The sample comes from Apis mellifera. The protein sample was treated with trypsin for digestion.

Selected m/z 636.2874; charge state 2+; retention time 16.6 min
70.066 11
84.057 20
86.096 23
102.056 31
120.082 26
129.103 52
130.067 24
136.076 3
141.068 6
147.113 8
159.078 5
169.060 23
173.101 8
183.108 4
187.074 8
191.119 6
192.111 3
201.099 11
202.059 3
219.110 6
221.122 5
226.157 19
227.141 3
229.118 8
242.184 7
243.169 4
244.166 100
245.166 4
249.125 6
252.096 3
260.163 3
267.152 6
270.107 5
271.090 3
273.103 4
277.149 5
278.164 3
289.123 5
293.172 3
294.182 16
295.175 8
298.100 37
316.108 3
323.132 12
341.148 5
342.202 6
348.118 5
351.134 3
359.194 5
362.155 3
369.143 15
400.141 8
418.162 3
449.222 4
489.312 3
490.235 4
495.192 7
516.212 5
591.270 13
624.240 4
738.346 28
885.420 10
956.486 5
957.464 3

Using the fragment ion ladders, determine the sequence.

Since the precursor at m/z 636.2874 has charge 2+, its neutral mass is 1270.560 Da.

y series, read from the C-terminus, starting from water plus a proton (19.018):
y1 147.113: +128.095 = K
y2 244.166: +97.053 = P
y3 359.194: +115.028 = D
y4 490.235: +131.041 = M
y5 591.270: +101.035 = T
y6 738.346: +147.076 = F
y7 885.420: +147.074 = F
Spacing between the final y ion and MH+: 386.15 = unidentified residues

Start at 1.007 (a proton) and follow the b series from the N-terminus:
b ion 187.074: +186.067 = a gap that could be W, or A + D, or E + G
b ion 316.108: +129.034 = E

Joining the ladders at b 316.108 and y 885.420: 71.05 = A

The steps fix [186.067 Da]EAFFTMDPK, where a mass stands for residues that they leave open.

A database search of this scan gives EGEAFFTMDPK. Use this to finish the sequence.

186.067: EG, 186.064 by calculation
Its calculated mass is 1270.554 Da, and the precursor gives 1270.560.

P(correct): 0.99
Fragment assignments: 244.166 y2+; 129.103 y1-H2O+; 298.100 b3-H2O+; 102.056 a1+; 738.346 y6+; 120.082 imm. F; 169.060 b2-H2O+; 226.157 y2-H2O+; 369.143 b4-H2O+; 591.270 y5+; 70.066 imm. P; 885.420 y7+; 147.113 y1+; 187.074 b2+; 495.192 internal-FTMD; 219.110 internal-AF; 191.119 internal-AF-CO; 249.125 internal-FT; 359.194 y3+; 956.486 y8+; 516.212 b5-H2O+; 348.118 internal-TMD; 159.078 a2+; 490.235 y4+; 245.166 y2+ isotope; 227.141 y2-NH3+; 316.108 b3+